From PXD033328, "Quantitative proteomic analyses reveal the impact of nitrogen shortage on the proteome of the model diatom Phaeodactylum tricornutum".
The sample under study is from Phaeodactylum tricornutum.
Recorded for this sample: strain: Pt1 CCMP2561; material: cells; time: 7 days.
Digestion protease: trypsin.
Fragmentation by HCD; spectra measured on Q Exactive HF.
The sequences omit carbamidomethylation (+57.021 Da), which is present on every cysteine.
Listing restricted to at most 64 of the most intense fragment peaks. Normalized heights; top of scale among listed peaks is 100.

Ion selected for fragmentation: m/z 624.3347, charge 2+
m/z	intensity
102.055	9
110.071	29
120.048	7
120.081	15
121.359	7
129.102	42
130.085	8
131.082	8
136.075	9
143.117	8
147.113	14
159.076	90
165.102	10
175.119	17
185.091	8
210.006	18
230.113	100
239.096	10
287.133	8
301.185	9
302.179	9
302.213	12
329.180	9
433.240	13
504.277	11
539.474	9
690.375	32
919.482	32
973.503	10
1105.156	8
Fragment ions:
230.113	b3
159.076	b2
129.102	y1-H2O
919.482	y9
690.375	y7
147.113	y1
433.240	y4
504.277	y5
302.179	y6²⁺
301.185	y3-H2O
329.180	b4
131.082	a2
287.133	internal ANT
130.085	y1-NH3
Possible sequences: {"TGAVTQSVANTAK": "99%"}
Molecular formula: C51H90N16O20
Theoretical neutral mass: 1246.6517 Da
Precursor error: +2.5 ppm
Matched intensity: 67%
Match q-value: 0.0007
Measured neutral mass: 1246.655 Da